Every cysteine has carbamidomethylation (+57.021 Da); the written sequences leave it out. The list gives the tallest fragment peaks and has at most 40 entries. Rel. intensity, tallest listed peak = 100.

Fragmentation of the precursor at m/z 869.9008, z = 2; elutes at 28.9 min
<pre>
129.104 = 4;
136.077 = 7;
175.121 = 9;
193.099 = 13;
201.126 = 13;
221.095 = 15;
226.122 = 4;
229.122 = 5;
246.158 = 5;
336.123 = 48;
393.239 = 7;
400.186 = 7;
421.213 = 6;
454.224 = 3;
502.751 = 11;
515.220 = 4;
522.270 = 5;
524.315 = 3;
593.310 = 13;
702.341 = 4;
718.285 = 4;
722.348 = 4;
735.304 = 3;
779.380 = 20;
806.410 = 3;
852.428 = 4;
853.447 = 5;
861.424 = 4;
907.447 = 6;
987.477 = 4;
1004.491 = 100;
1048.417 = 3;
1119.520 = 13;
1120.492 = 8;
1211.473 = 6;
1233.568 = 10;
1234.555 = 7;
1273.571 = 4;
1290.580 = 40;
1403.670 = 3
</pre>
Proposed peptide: GYDIGNDPQGEAEFAR
Assignment confidence: near certain
Monoisotopic mass: 1737.7594 Da
Mass error: +15.9 ppm
Bond coverage: 13 of 15
Precursor neutral mass: 1737.787 Da
Peptide ends: one end was not made by the enzyme
Order not shown by the fragments: G1-Y2, E13-F14
Assigned peaks:
<pre>
129.104 = 4 "unknown";
136.077 = 7 "immonium Y";
175.121 = 9 "y1+";
193.099 = 13 "a2+";
201.126 = 13 "DI-CO internal";
221.095 = 15 "b2+";
226.122 = 4 "PQ internal";
229.122 = 5 "DI internal";
246.158 = 5 "y2+";
336.123 = 48 "b3+";
393.239 = 7 "unknown";
400.186 = 7 "DIGN internal";
421.213 = 6 "unknown";
454.224 = 3 "y8++";
502.751 = 11 "y9++";
515.220 = 4 "unknown";
522.270 = 5 "y4+";
524.315 = 3 "unknown";
593.310 = 13 "y5+";
702.341 = 4 "y13++";
718.285 = 4 "b7-NH3+";
722.348 = 4 "y6+";
735.304 = 3 "b7+";
779.380 = 20 "y7+";
806.410 = 3 "unknown";
852.428 = 4 "unknown";
853.447 = 5 "unknown";
861.424 = 4 "unknown";
907.447 = 6 "y8+";
987.477 = 4 "y9-NH3+";
1004.491 = 100 "y9+";
1048.417 = 3 "unknown";
1119.520 = 13 "y10+";
1120.492 = 8 "unknown";
1211.473 = 6 "unknown";
1233.568 = 10 "y11+";
1234.555 = 7 "unknown";
1273.571 = 4 "y12-NH3+";
1290.580 = 40 "y12+";
1403.670 = 3 "y13+"
</pre>

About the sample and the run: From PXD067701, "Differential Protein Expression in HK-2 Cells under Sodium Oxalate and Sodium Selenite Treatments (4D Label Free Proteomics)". Origin (species): Homo sapiens. The sample: strain: HK-2; material: cells. The enzyme used for digestion was trypsin. Instrument and fragmentation method: Q Exactive, HCD.